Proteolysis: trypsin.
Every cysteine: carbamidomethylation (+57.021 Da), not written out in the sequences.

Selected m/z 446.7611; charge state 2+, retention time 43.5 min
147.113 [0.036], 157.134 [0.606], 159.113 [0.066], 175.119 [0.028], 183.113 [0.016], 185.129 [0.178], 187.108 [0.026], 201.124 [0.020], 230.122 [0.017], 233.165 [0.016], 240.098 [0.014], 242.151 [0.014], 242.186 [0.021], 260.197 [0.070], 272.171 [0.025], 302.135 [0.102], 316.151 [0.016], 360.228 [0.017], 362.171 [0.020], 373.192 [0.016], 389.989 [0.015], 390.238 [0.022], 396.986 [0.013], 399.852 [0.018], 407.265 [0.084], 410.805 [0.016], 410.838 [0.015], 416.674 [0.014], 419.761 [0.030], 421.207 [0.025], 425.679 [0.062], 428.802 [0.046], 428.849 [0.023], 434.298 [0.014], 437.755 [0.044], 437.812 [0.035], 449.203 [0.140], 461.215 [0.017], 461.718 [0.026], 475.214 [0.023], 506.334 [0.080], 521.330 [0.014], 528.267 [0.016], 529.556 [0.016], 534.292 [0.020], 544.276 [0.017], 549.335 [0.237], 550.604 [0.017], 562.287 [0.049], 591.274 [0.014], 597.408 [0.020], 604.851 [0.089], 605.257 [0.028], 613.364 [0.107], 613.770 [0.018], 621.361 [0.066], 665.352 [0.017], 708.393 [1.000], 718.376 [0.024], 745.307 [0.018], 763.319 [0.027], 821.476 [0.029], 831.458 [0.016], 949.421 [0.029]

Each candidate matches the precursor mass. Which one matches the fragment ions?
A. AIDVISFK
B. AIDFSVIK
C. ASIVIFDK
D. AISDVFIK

The answer is AISDVFIK, option D.

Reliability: very high
Peak annotations: y1 147.113; a2 157.134; IS-18 internal 183.113; b2 185.129; IS internal 201.124; y2-18 242.186; y2 260.197; SDV internal 302.135; ISD internal 316.151; VFI internal 360.228; DVF internal 362.171; y3-17 390.238; y3 407.265; precursor-18^2+ 437.755; SDVF internal 449.203; y4 506.334; y5 621.361; y6 708.393; y7 821.476